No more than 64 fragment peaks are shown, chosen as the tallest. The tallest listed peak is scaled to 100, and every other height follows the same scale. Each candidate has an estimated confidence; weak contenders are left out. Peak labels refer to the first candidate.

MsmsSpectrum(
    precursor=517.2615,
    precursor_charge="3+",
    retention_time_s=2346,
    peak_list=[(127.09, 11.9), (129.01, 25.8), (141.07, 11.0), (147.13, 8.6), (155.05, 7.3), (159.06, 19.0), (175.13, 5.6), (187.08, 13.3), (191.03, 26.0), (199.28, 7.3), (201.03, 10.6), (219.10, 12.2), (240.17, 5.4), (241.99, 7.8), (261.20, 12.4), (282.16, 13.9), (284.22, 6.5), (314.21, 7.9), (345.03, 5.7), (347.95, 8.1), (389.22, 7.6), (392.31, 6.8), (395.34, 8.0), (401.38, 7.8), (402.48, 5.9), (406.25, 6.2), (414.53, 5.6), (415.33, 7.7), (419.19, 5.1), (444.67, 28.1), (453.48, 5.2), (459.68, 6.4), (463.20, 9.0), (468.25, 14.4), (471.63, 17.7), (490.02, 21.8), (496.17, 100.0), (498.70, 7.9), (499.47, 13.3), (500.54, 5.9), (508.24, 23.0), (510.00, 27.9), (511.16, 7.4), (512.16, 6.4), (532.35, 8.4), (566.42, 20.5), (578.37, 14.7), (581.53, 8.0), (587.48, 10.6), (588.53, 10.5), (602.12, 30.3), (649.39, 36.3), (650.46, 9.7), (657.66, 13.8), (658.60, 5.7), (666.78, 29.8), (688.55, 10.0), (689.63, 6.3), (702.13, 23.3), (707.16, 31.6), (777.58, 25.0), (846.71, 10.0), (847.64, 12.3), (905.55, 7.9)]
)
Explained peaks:
147.13: y1
219.10: b2
261.20: y3
389.22: y8^2
392.31: y4
419.19: b4
453.48: y9^2
463.20: y5
510.00: y10^2
532.35: b5
566.42: y11^2
578.37: y6
602.12: y12^2
649.39: y7
650.46: y7 iso1
666.78: y13^2
702.13: y14^2
777.58: y8
905.55: y9
Best match: M[Oxidation]AEALIQKADAMGGK
Confidence: secure
Competing matches: -
Calculated mass: 1548.7640 Da; Precursor mass error: -0.9 ppm; Explained intensity: 33%; Cleavages seen: 13 of 14; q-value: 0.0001; Order not shown by the fragments: none

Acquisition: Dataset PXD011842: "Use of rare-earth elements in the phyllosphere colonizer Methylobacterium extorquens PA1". The sample was obtained from Methylorubrum extorquens PA1. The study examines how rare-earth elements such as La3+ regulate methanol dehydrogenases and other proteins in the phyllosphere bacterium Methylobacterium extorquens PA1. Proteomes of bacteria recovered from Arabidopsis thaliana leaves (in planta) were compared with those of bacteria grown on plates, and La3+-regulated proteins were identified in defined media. Sample conditions: strain: PA1; material: bacterial cells. Digested with trypsin. Mass spectrometer: Orbitrap Fusion. Fragmentation method: HCD. The fragment scans are low resolution (about ±0.5 m/z).